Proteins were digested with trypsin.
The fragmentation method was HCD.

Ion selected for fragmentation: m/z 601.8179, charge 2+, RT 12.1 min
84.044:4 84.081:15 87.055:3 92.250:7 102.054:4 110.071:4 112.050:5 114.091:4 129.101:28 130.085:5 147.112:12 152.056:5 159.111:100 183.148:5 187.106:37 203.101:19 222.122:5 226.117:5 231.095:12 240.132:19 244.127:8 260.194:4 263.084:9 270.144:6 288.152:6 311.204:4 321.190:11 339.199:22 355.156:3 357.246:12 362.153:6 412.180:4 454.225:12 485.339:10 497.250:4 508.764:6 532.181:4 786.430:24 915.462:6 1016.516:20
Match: SVTEGEDKPLK [almost certain, 99%]
PTMs: none | Formula: C51H87N13O20 | Monoisotopic mass: 1201.6190 Da | Mass error: +1.8 ppm | Matched intensity: 71% | Neutral mass: 1201.621 Da | Specificity: one end was not made by the enzyme | Order taken from the database: S1-V2, G5-D7
Annotated peaks: 84.044 E-H2O immonium, 84.081 K-NH3 immonium, 102.054 E immonium, 129.101 y1-H2O, 130.085 y1-NH3, 147.112 y1, 159.111 a2, 187.106 b2, 203.101 TE-CO internal, 231.095 TE internal, 244.127 DK internal, 260.194 y2, 270.144 b3-H2O, 288.152 b3, 357.246 y3, 485.339 y4, 508.764 y9^2, 786.430 y7, 915.462 y8, 1016.516 y9